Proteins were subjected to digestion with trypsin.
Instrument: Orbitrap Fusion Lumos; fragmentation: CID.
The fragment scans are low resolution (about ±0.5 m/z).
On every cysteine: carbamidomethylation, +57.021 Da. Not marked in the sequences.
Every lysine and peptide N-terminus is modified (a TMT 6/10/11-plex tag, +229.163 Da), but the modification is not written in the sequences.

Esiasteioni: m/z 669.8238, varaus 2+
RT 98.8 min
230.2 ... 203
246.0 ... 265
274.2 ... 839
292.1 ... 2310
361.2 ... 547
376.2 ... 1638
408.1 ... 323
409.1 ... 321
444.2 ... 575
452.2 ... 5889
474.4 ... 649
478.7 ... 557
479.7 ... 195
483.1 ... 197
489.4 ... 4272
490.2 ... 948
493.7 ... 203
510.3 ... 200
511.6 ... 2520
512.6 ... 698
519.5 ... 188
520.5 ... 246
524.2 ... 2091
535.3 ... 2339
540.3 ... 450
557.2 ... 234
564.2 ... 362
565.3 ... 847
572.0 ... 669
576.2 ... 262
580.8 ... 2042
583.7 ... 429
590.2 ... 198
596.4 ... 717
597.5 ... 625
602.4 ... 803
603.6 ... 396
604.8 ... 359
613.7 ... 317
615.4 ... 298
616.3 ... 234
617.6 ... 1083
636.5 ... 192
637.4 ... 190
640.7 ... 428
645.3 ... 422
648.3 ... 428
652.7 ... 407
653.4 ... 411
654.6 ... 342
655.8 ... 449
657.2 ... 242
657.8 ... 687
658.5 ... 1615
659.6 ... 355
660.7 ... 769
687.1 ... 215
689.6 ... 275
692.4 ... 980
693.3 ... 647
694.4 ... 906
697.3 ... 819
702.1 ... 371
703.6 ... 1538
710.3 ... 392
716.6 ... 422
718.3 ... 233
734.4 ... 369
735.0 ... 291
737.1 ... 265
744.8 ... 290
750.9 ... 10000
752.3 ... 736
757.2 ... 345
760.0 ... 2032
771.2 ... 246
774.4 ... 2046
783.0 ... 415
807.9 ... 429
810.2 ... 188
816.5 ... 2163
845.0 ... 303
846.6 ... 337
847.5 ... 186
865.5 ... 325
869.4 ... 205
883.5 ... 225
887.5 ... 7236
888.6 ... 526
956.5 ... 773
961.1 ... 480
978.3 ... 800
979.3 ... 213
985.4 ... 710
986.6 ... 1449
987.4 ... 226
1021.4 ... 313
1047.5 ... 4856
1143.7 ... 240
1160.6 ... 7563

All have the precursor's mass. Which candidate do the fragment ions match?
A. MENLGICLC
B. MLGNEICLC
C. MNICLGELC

Option B.

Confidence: 99%
Peak annotations: {"292.1": "y2", "452.2": "y3", "565.3": "y4", "694.4": "y5", "361.2": "b1", "474.4": "b2", "774.4": "b5", "887.5": "b6", "1047.5": "b7", "1160.6": "b8", "274.2": "y2-H2O", "1143.7": "b8-NH3", "888.6": "b6 isotope"}